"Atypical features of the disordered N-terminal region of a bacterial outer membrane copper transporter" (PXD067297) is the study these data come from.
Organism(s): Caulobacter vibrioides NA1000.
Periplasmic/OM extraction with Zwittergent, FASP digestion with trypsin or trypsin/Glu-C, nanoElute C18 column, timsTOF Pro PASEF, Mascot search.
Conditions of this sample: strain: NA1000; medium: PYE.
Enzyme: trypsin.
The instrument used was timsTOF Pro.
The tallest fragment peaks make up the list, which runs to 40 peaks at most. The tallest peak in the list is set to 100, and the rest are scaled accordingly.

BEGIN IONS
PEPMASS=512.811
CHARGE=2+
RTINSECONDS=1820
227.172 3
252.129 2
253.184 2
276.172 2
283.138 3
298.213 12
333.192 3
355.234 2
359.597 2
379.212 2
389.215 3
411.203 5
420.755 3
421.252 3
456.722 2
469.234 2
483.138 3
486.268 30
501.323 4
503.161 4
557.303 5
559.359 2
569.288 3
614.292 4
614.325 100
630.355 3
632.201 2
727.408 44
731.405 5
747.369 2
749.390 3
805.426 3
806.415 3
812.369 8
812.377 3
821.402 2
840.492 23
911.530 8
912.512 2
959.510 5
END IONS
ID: IALIGAPNAGK
Estimated confidence: near certain, 99%
Mods: none
Intensity explained: 74%
Bonds covered: 7 of 10
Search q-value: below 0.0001
Source protein: tRNA modification GTPase MnmE (mnmE, B8GW34)
Residues whose order the peaks leave open: N8-K11
Peak annotations: 614.325 (y7), 727.408 (y8), 486.268 (y5), 840.492 (y9), 298.213 (b3), 911.530 (y10), 557.303 (y6), 283.138 (internal-APN), 420.755 (y9++), 389.215 (y4), 469.234 (y5-NH3), 355.234 (internal-ALIG)